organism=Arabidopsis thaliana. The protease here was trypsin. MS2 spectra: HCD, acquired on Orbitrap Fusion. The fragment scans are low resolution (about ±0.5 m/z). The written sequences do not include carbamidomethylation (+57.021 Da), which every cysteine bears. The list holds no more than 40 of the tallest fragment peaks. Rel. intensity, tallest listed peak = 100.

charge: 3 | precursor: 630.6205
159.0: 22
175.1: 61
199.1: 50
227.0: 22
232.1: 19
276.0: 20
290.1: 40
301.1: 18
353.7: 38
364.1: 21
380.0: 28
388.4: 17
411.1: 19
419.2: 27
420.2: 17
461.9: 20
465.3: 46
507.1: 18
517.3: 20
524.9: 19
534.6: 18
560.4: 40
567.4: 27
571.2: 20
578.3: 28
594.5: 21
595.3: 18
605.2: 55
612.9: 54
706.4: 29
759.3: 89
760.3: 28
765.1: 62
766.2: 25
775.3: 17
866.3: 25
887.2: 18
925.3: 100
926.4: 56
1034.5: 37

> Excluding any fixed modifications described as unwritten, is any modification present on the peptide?
None.

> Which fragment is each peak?
175.1 y1 +R, 290.1 y2 +D, 419.2 y3 +E, 605.2 y4 +W, 765.1 y5 +C, 925.3 y6 +C, 227.0 b2 +LL, 364.1 b3 +H, 465.3 b4 +T, 578.3 b5 +L, 706.4 b6 +Q, 353.7 b6++, 866.3 b7 +C, 560.4 b5-H2O, 199.1 a2, 159.0 imm(W), 766.2 y5 iso1, 926.4 y6 iso1

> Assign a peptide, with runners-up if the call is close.
1. LLHTLQCVCCWEDR (confidence 99%)